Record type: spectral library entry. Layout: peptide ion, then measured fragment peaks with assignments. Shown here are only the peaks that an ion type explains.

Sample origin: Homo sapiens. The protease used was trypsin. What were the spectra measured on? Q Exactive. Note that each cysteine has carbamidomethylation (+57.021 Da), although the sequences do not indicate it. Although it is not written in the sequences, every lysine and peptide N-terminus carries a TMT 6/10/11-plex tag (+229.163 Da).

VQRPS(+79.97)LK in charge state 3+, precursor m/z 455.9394
112.087[1166] immonium R-NH3;
230.170[9999] tag ion;
301.243[1597] a1;
307.202[1161] b3²⁺;
329.238[3425] b1;
376.275[5823] y1;
390.239[1096] b5-H3PO4²⁺;
423.279[1306] precursor-H3PO4³⁺;
470.301[301] y6-H3PO4²⁺;
489.359[1279] y2;
558.381[1444] y3-H3PO4;
596.371[2248] b3-NH3;
655.433[1896] y4-H3PO4
Confidence: almost certain, 99%

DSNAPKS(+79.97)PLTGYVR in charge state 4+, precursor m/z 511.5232
112.086[280] immonium R-NH3;
136.075[4204] immonium Y;
141.065[250] internal-TG-H2O;
158.092[1099] y1-NH3;
159.076[275] internal-TG;
175.118[2751] y1;
193.096[437] internal-GY-CO;
215.138[268] internal-LT;
221.092[589] internal-GY;
230.170[6894] tag ion;
257.160[1365] y2-NH3;
274.186[618] y2;
322.138[878] internal-TGY;
345.196[2124] b1;
404.233[1244] a2;
414.218[901] b2-H2O;
432.228[3186] b2;
437.250[423] y3;
455.316[5224] internal-PK;
494.271[2954] y4;
518.276[2634] a3;
528.260[480] b3-H2O;
536.311[471] b6²⁺;
546.271[9999] b3;
570.823[1091] b7-H3PO4²⁺;
577.308[315] y5-H2O;
589.314[1855] a4;
595.318[5190] y5;
600.282[404] b4-NH3;
617.307[3095] b4;
619.353[375] b8-H3PO4²⁺;
690.391[358] y6-H2O;
708.404[881] y6
Confidence: almost certain, 99%

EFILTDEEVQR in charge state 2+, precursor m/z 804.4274
112.086[552] immonium R-NH3;
120.080[2470] immonium F;
157.108[891] y1-H2O;
158.092[1789] y1-NH3;
175.119[8744] y1;
201.122[515] internal-EV-CO;
211.107[631] internal-EV-H2O;
217.081[1691] internal-TD;
228.134[675] internal-VQ;
229.117[583] internal-EV;
230.170[9999] tag ion;
231.097[492] internal-EE-CO;
233.164[900] internal-FI-CO;
245.076[1248] internal-DE;
259.092[898] internal-EE;
261.159[763] internal-FI;
286.150[2051] y2-NH3;
303.177[722] y2;
331.217[4297] a1;
346.124[611] internal-TDE;
359.212[7799] b1;
374.118[664] internal-DEE;
385.219[710] y3-NH3;
402.246[2661] y3;
478.286[2125] a2;
506.281[6021] b2;
531.288[1137] y4;
591.370[1743] a3;
619.364[7130] b3;
642.321[545] y5-H2O;
660.330[6021] y5;
732.446[2221] b4;
775.359[768] y6;
815.487[513] b5-H2O;
833.498[1149] b5;
948.520[3871] b6;
972.460[589] y8-NH3;
989.486[1586] y8;
1077.561[1836] b7;
1102.575[1189] y9;
1206.606[1039] b8;
1249.638[1251] y10
Confidence: almost certain, 99%

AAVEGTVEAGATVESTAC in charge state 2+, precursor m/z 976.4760
133.043[2780] immonium C(cam);
155.081[2724] internal-AT-H2O;
171.076[1457] internal-ST-H2O;
173.092[1405] internal-AT;
173.128[2741] internal-TV-CO;
179.048[9076] y1;
183.112[1134] internal-TV-H2O;
189.086[581] internal-ST;
199.071[677] internal-ES-H2O;
201.123[3047] internal-TV;
217.081[632] internal-ES;
229.118[3125] internal-VE;
230.170[5507] tag ion;
250.085[3498] y2;
273.211[1225] a1;
301.206[2141] b1;
344.250[681] a2;
372.244[5034] b2;
443.316[1045] a3;
471.311[4304] b3;
572.358[821] a4;
600.354[4538] b4;
657.376[4543] b5;
730.430[1647] a6;
740.412[5444] b6-H2O;
758.422[9999] b6;
829.497[1081] a7;
839.481[1763] b7-H2O;
857.491[5786] b7;
986.535[6015] b8;
1057.569[1777] b9;
1114.592[1755] b10;
1185.624[1262] b11;
1268.673[769] b12-H2O
Confidence: almost certain, 99%

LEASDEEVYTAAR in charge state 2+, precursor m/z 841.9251
112.086[548] immonium R-NH3;
136.075[3650] immonium Y;
158.092[1129] y1-NH3;
173.091[508] internal-TA;
175.119[4243] y1;
229.129[798] y2-NH3;
230.170[9999] tag ion;
241.081[531] internal-EE-H2O;
244.128[358] internal-TAA;
245.076[485] internal-DE;
246.155[432] y2;
247.107[395] internal-YT-H2O;
259.092[889] internal-EE;
265.118[568] internal-YT;
300.166[424] y3-NH3;
315.259[2510] a1;
317.192[288] y3;
332.108[389] internal-SDE;
343.253[2475] b1;
374.120[486] internal-DEE;
401.214[470] y4-NH3;
418.241[383] y4;
444.301[1126] a2;
461.150[438] internal-SDEE;
472.295[3181] b2;
515.338[499] a3;
543.333[889] b3;
581.304[835] y5;
630.364[629] b4;
680.372[1490] y6;
745.391[3003] b5;
809.413[935] y7;
846.436[402] a6;
874.433[2265] b6;
938.454[3313] y8;
975.482[965] a7;
985.467[361] b7-H2O;
1003.475[5048] b7;
1102.546[1659] b8;
1140.520[843] y10;
1211.549[1039] y11;
1322.583[579] y12-H2O;
1340.593[1213] y12
Confidence: almost certain, 99%

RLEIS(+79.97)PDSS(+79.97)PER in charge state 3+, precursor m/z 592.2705
112.086[887] immonium R-NH3;
157.108[901] y1-H2O;
158.092[2066] y1-NH3;
175.119[9999] y1;
185.092[716] internal-PD-CO;
193.639[3654] b1²⁺;
199.107[867] internal-PE-CO;
213.086[1002] internal-PD;
227.102[1008] internal-PE;
230.170[1168] tag ion;
287.135[469] y2-NH3;
304.161[538] y2;
314.702[9032] b3²⁺;
371.244[732] b4²⁺;
383.203[507] y3-H2O;
384.187[2317] y3-NH3;
386.270[1351] b1;
401.213[7167] y3;
405.755[8534] b5-H3PO4²⁺;
454.281[900] b6-H3PO4²⁺;
470.236[605] y4-H3PO4;
482.328[3591] b2-NH3;
499.356[782] b2;
511.794[5488] b7-H3PO4²⁺;
555.310[768] b8-H3PO4²⁺;
557.267[3112] y5-H3PO4;
600.403[911] a3;
611.370[6840] b3-NH3;
628.397[2666] b3;
672.294[701] y6-H3PO4;
724.454[670] b4-NH3;
741.484[605] b4;
769.347[1448] y7-H3PO4;
810.503[980] b5-H3PO4;
1022.585[881] b7-H3PO4
Confidence: almost certain, 98%